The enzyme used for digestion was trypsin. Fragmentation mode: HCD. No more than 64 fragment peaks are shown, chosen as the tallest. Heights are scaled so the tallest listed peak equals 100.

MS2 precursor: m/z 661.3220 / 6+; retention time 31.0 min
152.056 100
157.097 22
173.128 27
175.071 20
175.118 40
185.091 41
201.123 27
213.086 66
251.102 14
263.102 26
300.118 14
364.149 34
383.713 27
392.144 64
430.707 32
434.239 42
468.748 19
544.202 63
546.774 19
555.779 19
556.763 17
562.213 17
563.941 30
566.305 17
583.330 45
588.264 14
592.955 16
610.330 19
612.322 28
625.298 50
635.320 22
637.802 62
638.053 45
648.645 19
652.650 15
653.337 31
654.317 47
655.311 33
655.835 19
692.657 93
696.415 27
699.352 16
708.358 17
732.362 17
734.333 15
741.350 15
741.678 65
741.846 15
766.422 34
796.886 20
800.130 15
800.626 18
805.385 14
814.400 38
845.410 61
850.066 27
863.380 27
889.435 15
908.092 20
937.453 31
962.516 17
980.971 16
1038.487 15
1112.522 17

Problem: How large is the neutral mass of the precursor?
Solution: 3961.888 Da, i.e. (m/z − 1.00728) × 6.

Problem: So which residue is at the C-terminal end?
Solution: R (arginine).

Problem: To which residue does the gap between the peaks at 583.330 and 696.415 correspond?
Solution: For a gap of 113.085, the match is leucine or isoleucine (L/I), with residue mass 113.084.

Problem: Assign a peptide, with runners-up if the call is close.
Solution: RPPSQSLTSSSLSSPDIFDSPSPEEDKEEHISLAHR
Probability: 99%

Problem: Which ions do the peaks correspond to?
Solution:
157.097 internal PS-CO
173.128 internal SL-CO
175.071 internal SS
175.118 y1
185.091 internal PS
201.123 internal SL
213.086 internal PD
263.102 internal FD
300.118 internal SPD
383.713 b7^2
434.239 b8^2
468.748 b9-H2O^2
555.779 b11-H2O^2
563.941 y14^3
566.305 b5
583.330 y5
588.264 internal PDIFD
592.955 y15^3
610.330 y10^2
612.322 b12-H2O^2
625.298 y16^3
635.320 b6-H2O
653.337 b6
654.317 y17^3
655.835 b13-H2O^2
692.657 y18^3
696.415 y6
699.352 b14-H2O^2
708.358 b14^2
732.362 y12^2
741.678 y19^3
766.422 b7
796.886 y13^2
805.385 b16-H2O^2
814.400 b16^2
845.410 y14^2
850.066 y22^3
908.092 y24^3
937.453 y16^2
962.516 y8
980.971 y17^2
1038.487 y18^2

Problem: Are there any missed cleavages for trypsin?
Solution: 1 found, after K27.

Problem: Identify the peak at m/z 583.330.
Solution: m/z 583.330 = y5; the last 5 residues (SLAHR), charge 1+.